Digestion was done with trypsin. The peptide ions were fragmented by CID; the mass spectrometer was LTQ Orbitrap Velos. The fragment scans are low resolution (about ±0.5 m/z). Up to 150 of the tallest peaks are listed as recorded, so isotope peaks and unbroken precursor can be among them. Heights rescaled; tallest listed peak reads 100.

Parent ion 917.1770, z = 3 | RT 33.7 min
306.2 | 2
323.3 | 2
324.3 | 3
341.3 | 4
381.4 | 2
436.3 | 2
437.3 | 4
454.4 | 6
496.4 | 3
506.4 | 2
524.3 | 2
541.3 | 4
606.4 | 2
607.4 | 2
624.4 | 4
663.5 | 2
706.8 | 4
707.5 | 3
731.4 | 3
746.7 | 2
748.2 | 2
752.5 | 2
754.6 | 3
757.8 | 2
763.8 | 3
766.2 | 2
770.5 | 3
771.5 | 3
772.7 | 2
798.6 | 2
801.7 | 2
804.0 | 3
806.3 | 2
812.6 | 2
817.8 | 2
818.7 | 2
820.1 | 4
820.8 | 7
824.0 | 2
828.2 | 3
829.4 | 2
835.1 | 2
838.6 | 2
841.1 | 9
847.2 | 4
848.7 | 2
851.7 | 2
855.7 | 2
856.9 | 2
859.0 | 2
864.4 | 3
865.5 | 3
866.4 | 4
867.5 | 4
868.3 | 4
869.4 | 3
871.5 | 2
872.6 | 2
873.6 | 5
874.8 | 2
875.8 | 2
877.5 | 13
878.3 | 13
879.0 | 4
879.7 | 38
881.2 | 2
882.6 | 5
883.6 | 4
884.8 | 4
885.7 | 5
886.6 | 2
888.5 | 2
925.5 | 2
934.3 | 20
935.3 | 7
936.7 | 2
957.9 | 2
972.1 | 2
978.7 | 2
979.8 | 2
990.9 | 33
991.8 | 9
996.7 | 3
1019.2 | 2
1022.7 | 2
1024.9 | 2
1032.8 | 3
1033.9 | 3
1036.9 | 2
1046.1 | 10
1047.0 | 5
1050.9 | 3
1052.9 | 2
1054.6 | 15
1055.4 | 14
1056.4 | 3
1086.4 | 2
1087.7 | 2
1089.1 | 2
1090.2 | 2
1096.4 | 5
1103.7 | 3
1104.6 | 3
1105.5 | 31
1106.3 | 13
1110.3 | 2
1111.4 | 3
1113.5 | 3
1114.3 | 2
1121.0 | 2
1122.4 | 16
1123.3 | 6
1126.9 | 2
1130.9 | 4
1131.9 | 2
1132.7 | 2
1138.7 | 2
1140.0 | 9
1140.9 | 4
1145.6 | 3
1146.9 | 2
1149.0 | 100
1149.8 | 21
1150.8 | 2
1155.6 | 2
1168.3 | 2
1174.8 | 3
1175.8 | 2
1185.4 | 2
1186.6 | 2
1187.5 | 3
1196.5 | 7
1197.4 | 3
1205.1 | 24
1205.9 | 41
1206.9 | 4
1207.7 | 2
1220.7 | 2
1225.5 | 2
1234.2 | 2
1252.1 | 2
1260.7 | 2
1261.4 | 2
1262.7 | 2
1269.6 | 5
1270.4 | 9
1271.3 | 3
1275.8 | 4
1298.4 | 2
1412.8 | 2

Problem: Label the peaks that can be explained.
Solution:
ion	m/z
y4	496.4
y10	1103.7
y11 +A	1174.8
y12 +T	1275.8
y16^2	877.5
y17^2 +I	934.3
y18^2 +L	990.9
y19^2 +Q	1054.6
y20^2 +T	1105.5
y21^2 +S	1149.0
y22^2 +L	1205.1
b3 +NPE	341.3
b4 +L	454.4
b5 +S	541.3
y19-NH3^2 or y19-H2O^2	1046.1
y21-H2O^2 or y21-NH3^2	1140.0
y11 13C	1175.8

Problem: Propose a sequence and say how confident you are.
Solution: NPELSTQLIDIIHTAASQANK[+8.0142]DLLK[+8.0142]
Chance of being right: 0.99